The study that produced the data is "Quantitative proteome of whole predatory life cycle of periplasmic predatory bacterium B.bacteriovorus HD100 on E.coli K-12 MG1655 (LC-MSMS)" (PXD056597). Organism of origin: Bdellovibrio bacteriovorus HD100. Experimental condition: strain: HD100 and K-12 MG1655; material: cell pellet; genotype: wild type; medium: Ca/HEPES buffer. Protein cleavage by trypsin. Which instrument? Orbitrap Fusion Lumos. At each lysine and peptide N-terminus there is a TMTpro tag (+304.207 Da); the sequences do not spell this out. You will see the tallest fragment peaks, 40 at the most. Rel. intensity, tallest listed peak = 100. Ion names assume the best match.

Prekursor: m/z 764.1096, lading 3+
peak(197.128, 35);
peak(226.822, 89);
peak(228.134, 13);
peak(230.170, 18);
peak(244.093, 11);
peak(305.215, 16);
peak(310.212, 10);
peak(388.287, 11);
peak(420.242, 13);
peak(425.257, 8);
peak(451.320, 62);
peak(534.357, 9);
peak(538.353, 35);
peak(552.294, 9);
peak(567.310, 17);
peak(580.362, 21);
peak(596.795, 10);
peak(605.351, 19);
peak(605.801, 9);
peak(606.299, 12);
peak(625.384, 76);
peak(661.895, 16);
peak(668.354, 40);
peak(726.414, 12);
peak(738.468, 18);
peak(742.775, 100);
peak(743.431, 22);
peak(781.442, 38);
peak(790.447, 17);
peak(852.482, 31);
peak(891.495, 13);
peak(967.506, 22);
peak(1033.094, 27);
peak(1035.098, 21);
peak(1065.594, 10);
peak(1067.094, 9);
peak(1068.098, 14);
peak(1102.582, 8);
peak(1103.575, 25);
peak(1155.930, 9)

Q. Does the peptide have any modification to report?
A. Yes. Present: oxidation on M10.

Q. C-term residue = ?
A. That is lysine (K).

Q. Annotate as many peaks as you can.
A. 451.320 [y1], 420.242 [b1], 605.351 [b5++], 661.895 [b6++], 726.414 [b7++], 790.447 [b8++], 534.357 [y2-CH4SO], 781.442 [b8-H2O++], 742.775 [p-CH4SO+++], 305.215 [whole tag]

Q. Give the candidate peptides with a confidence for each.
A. DVEKELEQLM[+15.9949]K
Chance of being right: 99%
Next best: none